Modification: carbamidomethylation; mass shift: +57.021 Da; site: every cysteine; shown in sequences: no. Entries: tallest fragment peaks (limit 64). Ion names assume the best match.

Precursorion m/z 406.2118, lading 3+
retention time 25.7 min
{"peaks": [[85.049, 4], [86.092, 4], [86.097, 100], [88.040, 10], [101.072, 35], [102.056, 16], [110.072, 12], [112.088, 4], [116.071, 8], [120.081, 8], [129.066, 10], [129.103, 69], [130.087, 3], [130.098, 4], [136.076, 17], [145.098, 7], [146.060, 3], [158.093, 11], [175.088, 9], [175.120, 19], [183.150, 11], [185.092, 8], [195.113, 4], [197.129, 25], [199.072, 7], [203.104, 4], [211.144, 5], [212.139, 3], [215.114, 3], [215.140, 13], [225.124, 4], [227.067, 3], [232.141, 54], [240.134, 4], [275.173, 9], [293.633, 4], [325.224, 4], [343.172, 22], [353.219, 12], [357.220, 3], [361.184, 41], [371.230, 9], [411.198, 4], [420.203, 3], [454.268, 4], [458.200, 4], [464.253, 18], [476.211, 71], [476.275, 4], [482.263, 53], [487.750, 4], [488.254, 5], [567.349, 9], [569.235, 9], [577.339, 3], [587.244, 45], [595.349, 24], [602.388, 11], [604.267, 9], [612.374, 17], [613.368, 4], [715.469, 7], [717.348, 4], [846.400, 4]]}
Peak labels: [(175.120, "y(1) +R"), (232.141, "y(2) +G"), (361.184, "y(3) +E"), (476.211, "y(4) +D"), (604.267, "y(5) +Q"), (717.348, "y(6) +L"), (846.400, "y(7) +E"), (487.750, "y(8)^2 +K"), (371.230, "b(3) +ELK"), (158.093, "y(1)-NH3"), (215.114, "y(2)-NH3"), (343.172, "y(3)-H2O"), (458.200, "y(4)-H2O"), (587.244, "y(5)-NH3"), (293.633, "y(5)-H2O^2"), (225.124, "b(2)-H2O"), (353.219, "b(3)-H2O"), (482.263, "b(4)-H2O"), (595.349, "b(5)-H2O"), (102.056, "a(1)"), (215.140, "a(2)"), (86.097, "imm L/I"), (88.040, "imm D"), (101.072, "imm Q"), (112.088, "imm R-NH3"), (488.254, "y(8)^2 isotope")]
Matches:
- ELKELQDEGR - 0.99
Mods: none; Chemical formula: C50H85N15O20; Theoretical neutral mass: 1215.6095 Da; Bond coverage: 8 of 9; Source protein: Zinc finger protein 644 (ZNF644, Q9H582); Position in protein: 483-492; Taxon: Homo sapiens; Order taken from the database: E1-L2

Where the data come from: Taxonomy: Homo sapiens. The proteins were cleaved with trypsin. Ions fragmented via HCD.